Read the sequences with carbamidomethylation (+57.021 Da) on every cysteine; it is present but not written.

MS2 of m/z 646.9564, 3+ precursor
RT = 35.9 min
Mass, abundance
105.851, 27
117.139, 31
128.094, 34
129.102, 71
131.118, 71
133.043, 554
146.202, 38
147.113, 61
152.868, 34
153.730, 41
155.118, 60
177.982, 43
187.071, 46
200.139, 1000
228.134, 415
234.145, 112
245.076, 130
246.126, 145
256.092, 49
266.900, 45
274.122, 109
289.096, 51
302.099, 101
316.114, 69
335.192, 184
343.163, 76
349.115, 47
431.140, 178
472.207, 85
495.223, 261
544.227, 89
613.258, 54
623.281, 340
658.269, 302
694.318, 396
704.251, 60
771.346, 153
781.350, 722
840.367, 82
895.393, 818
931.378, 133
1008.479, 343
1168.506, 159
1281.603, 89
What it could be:
* NLDEGELCLNSAQCTSK, probability 99%
Mods: only the fixed ones
Matched intensity: 90%
Bonds covered: 14 of 16
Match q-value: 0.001
Observed mass: 1937.847 Da
Peptide ends: one end was not made by the enzyme
Order not shown by the fragments: N1-L2, G5-E6
Identified fragments: 129.102: y1-H2O; 133.043: Imm-C(cam); 147.113: y1; 187.071: int(EG); 200.139: a2; 228.134: b2; 234.145: y2; 245.076: int(DE); 246.126: int(LC-CO); 274.122: int(LC); 289.096: int(QC); 302.099: int(DEG); 316.114: int(EGE); 335.192: y3; 343.163: b3; 349.115: int(CTS); 431.140: int(DEGE); 472.207: b4; 495.223: y4; 623.281: y5; 658.269: b6; 694.318: y6; 771.346: b7; 781.350: y7; 895.393: y8; 931.378: b8; 1008.479: y9; 1168.506: y10; 1281.603: y11

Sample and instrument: Protein digestion was performed with trypsin. These are HCD spectra.